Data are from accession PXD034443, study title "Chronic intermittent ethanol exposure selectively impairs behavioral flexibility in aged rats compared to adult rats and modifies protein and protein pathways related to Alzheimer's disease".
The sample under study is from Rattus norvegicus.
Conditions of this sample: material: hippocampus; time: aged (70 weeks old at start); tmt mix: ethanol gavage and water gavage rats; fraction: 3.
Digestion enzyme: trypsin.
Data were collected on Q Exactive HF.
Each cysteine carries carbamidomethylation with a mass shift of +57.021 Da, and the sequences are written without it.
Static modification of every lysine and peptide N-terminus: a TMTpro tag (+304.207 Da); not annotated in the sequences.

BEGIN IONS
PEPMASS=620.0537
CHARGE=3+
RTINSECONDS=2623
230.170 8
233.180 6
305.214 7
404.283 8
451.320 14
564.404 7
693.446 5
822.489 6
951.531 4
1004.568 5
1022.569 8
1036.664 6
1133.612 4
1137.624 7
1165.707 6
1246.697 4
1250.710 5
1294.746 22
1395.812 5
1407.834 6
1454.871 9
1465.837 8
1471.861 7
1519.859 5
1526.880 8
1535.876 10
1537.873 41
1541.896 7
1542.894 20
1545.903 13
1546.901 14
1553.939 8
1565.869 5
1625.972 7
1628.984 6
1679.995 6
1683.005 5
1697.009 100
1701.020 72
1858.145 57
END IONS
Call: VKAEEELK
Probability: 99%
Elemental formula: C65[13C]21H147N13[15N]6O24
Bonds covered: 7 of 7
Protein: UPF2, regulator of nonsense mediated mRNA decay (Upf2, A0ABK0L3P4)
Position in protein: 88-95
Observed mass: 1857.139 Da
Order not shown by the fragments: none
Peak annotations:
ion	m/z
y1	451.32
y2	564.40
y3	693.45
y4	822.49
y5	951.53
y6	1022.57
y7	1454.87
b1	404.28
b4	1036.66
b5	1165.71
b6	1294.75
b7	1407.83
y6-H2O	1004.57
precursor	1858.15
whole tag	305.21